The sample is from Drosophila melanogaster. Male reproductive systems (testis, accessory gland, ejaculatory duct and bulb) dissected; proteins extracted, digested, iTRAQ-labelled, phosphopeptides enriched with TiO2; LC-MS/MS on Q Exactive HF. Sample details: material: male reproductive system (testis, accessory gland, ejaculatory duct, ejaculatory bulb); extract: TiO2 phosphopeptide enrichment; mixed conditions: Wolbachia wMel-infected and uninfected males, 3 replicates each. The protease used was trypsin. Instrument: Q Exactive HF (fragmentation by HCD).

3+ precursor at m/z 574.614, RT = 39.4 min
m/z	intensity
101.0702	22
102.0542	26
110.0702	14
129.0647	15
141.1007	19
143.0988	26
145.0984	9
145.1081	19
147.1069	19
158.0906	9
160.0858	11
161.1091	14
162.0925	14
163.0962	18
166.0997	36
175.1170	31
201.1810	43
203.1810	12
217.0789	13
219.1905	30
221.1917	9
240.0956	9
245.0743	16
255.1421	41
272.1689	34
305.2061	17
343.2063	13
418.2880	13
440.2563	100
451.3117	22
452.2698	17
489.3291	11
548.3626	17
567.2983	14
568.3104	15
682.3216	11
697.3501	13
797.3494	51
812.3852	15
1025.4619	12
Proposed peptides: {"[iTRAQ8plex]-FDDDLDEQPAPR": 0.99}
PTMs: an iTRAQ 8-plex tag on the N-terminus | Observed mass: 1720.820 Da
Peaks accounted for: 101.07 (immonium Q); 102.05 (immonium E); 158.09 (y1-NH3); 175.12 (y1); 217.08 (int. DE-CO); 245.07 (int. DE); 255.14 (y2-NH3); 272.17 (y2); 343.21 (y3); 440.26 (y4); 452.27 (b1); 567.30 (b2); 568.31 (y5); 682.32 (b3); 697.35 (y6); 797.35 (b4); 812.39 (y7); 1025.46 (b6)